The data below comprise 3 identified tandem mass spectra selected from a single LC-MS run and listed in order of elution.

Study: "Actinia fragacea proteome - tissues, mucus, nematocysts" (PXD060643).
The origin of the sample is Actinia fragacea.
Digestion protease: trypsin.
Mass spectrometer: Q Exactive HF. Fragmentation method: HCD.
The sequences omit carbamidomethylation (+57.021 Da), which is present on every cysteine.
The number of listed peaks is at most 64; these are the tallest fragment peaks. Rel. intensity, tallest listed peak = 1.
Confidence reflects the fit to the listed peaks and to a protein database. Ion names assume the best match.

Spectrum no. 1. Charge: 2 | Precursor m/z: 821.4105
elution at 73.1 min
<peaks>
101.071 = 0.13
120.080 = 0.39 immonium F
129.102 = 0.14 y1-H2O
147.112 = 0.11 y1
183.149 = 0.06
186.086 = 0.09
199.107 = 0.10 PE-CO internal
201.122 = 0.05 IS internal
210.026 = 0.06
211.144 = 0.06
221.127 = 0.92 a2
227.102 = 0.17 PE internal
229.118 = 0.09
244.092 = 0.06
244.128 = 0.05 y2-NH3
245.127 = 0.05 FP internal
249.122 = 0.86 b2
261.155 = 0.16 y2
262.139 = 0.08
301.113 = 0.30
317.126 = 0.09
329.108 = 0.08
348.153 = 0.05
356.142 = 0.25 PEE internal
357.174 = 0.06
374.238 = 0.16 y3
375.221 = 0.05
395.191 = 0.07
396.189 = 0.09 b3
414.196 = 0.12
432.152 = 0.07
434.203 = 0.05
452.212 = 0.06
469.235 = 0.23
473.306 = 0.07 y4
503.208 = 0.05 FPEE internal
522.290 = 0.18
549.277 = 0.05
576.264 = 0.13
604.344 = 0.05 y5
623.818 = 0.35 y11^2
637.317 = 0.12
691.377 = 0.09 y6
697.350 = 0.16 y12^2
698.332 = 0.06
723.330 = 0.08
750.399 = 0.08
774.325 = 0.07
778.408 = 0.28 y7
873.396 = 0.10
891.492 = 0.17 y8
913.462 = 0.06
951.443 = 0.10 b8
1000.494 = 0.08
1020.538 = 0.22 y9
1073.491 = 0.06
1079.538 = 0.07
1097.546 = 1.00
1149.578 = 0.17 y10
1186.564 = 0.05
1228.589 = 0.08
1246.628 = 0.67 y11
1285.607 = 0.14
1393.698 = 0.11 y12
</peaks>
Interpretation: TFFPEEISSMVLNK, near certain, 99%
Monoisotopic mass: 1640.8120 Da | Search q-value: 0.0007
Likely co-fragmented peptide: IDQGMPSYLDFLDK, 2+, precursor 821.39. Ions: 229.118: b2; 262.139: y2; 357.174: b3; 375.221: y3; 414.196: b4; 522.290: y4; 637.317: y5; 750.399: y6; 913.462: y7; 1000.494: y8; 1097.546: y9; 1228.589: y10; 1285.607: y11

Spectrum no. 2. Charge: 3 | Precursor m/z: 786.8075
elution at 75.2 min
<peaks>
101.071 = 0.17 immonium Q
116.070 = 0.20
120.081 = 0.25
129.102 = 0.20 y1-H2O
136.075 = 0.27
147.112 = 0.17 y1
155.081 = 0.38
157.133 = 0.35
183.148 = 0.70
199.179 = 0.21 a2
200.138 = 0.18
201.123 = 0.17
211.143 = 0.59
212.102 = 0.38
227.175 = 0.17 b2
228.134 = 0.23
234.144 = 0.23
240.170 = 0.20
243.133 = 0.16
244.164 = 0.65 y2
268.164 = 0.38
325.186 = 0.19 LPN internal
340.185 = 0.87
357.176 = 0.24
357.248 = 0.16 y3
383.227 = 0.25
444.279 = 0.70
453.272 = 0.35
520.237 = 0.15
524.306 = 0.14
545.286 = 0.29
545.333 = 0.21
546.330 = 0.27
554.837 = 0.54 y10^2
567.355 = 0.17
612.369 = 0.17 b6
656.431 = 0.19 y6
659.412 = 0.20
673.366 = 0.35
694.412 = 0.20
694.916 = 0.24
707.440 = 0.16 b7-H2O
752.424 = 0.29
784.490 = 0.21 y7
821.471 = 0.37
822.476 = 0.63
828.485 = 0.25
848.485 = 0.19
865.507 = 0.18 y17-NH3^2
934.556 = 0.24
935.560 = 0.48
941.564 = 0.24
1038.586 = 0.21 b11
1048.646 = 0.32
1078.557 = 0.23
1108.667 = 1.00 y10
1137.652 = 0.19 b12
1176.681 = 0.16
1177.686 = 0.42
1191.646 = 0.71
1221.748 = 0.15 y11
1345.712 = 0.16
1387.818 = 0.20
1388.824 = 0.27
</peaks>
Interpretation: LLQGVTIAQGGVLPNIQSVLLPK, very likely, 90%
Monoisotopic mass: 2357.4046 Da | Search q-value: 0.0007

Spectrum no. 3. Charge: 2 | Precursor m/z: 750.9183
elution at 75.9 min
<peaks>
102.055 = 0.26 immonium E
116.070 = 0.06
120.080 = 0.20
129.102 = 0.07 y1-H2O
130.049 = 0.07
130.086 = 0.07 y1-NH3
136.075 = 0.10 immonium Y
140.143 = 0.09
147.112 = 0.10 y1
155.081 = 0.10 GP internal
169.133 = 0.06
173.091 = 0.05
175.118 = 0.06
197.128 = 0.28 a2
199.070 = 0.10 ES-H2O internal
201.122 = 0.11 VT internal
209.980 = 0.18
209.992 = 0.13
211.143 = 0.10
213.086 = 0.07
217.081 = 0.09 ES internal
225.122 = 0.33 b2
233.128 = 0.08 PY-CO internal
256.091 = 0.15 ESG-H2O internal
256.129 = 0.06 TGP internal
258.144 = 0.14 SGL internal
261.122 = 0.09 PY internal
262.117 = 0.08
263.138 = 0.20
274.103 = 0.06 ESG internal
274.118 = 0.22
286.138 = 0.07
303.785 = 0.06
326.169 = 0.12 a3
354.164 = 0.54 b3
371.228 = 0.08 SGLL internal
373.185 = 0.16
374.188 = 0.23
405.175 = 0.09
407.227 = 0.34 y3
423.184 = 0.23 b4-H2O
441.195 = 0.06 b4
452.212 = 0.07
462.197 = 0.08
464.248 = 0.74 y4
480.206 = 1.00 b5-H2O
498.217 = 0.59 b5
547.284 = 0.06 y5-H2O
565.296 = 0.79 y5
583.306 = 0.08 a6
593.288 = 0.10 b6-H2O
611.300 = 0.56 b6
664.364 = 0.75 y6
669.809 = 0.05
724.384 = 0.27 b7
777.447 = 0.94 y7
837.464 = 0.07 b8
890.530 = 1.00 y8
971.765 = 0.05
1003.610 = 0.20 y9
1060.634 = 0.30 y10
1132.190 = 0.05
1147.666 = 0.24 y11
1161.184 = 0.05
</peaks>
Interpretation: [Gln->pyro-Glu]-QLESGLLLVTGPYK, near certain, 99%
Monoisotopic mass: 1499.8235 Da | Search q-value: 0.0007